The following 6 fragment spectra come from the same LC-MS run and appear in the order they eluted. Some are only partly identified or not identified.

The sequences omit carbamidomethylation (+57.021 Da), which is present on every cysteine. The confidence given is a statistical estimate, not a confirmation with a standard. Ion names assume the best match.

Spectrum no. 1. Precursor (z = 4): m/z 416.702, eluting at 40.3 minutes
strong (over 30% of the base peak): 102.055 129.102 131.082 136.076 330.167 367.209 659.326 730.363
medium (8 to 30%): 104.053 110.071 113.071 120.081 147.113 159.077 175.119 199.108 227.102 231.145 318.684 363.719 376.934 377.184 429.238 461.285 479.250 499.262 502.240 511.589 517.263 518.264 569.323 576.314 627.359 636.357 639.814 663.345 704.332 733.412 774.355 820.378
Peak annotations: 102.055 = E immonium; 129.102 = y1-H2O; 136.076 = Y immonium; 131.082 = a2; 502.240 = y12^3+; 159.077 = b2; 104.053 = M immonium; 376.934 = y12^4+; 499.262 = y4; 627.359 = y5; 110.071 = H immonium; 429.238 = y7^2+; 639.814 = y10^2+; 377.184 = y12^4+ isotope; 147.113 = y1; 363.719 = y6^2+; 704.332 = y11^2+
Peptide call: GTPEYEEMVKSHQK picked at isotope +1
Reliability: 99%
Not ruled out: none found
Formula: C71H111N19O25S; Backbone bonds with an ion: 8 of 13

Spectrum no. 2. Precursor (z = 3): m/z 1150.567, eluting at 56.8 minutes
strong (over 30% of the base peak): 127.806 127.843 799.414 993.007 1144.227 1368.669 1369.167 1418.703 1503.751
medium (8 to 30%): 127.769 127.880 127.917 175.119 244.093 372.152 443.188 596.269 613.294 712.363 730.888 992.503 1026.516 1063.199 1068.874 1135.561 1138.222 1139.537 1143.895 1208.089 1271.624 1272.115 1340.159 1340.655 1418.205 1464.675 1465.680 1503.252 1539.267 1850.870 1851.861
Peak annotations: 1369.167 = y25^2+ isotope; 799.414 = y14^2+; 1144.227 = precursor-NH3^3+; 1368.669 = y25^2+; 1418.703 = y26^2+ isotope; 1503.751 = y28^2+ isotope; 993.007 = y18^2+ isotope; 1340.655 = y24^2+ isotope; 1418.205 = y26^2+; 992.503 = y18^2+; 1143.895 = precursor-H2O^3+; 1272.115 = y23^2+ isotope; 1851.861 = b18 isotope; 175.119 = y1; 372.152 = b3; 613.294 = b6; 1850.870 = b18; 1503.252 = y28^2+; 1340.159 = y24^2+; 712.363 = b7; 1271.624 = y23^2+; 730.888 = y13^2+; 596.269 = b6-NH3; 1068.874 = y30^3+; 443.188 = b4; 244.093 = b2; 1464.675 = b14; 1465.680 = b14 isotope
Peptide call: NEQAGLVGHQDVTDITGDHGVTVTETTFHGRR picked at isotope +2
Reliability: 90%
Not ruled out: none found
Formula: C144H227N47O52; Backbone bonds with an ion: 11 of 31

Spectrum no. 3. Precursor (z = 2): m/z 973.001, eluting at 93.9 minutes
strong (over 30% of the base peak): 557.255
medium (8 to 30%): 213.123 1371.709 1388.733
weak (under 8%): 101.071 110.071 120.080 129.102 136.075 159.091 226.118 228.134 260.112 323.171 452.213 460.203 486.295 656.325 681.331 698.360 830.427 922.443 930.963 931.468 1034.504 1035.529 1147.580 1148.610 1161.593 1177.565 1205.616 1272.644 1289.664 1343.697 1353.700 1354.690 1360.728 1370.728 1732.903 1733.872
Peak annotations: 557.255 = y5; 1388.733 = b12; 1371.709 = b12-NH3; 460.203 = y4; 452.213 = int(PPQE); 1370.728 = b12-H2O; 323.171 = int(PPQ); 120.080 = F immonium; 101.071 = a1; 1289.664 = b11; 656.325 = y6; 226.118 = int(PQ); 1272.644 = b11-NH3; 698.360 = b6; 1360.728 = a12; 228.134 = b2; 681.331 = b6-NH3
Peptide call: QVKNNNPFSFLVPPQES
Reliability: 90%
Not ruled out: none found
Formula: C88H133N23O27; Backbone bonds with an ion: 5 of 16

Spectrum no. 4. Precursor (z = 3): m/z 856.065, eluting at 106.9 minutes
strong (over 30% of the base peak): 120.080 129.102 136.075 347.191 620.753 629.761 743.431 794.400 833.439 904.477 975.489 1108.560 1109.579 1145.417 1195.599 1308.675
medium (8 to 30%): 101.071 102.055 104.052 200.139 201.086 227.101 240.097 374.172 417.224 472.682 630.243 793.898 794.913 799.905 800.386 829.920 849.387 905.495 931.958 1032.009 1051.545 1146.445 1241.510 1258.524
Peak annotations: 1195.599 = y11; 833.439 = y7; 120.080 = F immonium; 1108.560 = y10; 1308.675 = y12; 347.191 = y3; 904.477 = y8; 374.172 = int(PEF); 102.055 = E immonium; 417.224 = y7^2+; 201.086 = y2-H2O; 240.097 = b2-NH3; 227.101 = int(PE); 101.071 = a1; 1258.524 = b11; 1051.545 = y9
Peptide call: QQEEENEGSNILSGFAPEFLKEA
Reliability: 90%
Not ruled out: none found
Formula: C111H168N28O42; Backbone bonds with an ion: 7 of 22

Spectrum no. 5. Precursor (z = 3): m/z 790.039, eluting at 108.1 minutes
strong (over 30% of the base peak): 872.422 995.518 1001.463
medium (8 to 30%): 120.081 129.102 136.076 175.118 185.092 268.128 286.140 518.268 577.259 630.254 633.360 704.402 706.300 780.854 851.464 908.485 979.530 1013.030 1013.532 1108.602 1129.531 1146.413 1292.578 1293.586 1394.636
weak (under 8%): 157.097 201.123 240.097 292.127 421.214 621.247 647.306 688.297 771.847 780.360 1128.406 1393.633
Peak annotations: 995.518 = y9; 1108.602 = y10; 908.485 = y8; 633.360 = y5; 120.081 = F immonium; 1146.413 = b10; 851.464 = y7; 129.102 = y1-H2O; 704.402 = y6; 1128.406 = b10-H2O; 292.127 = int(SGF); 240.097 = b2-NH3
Peptide call: QQEEENEGSN[Deamidated]ILSGFAPEFLK picked at isotope +1
Reliability: 45%
Not ruled out: QQEEEN[Deamidated]EGSNILSGFAPEFLK picked at isotope +1 - 45%

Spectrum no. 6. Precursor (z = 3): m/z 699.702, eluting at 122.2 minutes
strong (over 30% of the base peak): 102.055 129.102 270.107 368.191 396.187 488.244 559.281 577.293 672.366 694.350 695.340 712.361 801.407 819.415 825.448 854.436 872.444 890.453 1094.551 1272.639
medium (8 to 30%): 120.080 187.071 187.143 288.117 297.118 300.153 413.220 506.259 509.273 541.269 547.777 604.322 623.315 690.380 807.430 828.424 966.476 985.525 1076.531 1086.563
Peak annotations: no assignments
Peptide call: none found

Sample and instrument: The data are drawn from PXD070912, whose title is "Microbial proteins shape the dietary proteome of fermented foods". Experimental condition: material: tempeh; extract: SDS lysate, S-Trap tryptic peptides. The protease used was trypsin. Acquisition details: instrument Orbitrap Exploris 480, fragmentation HCD.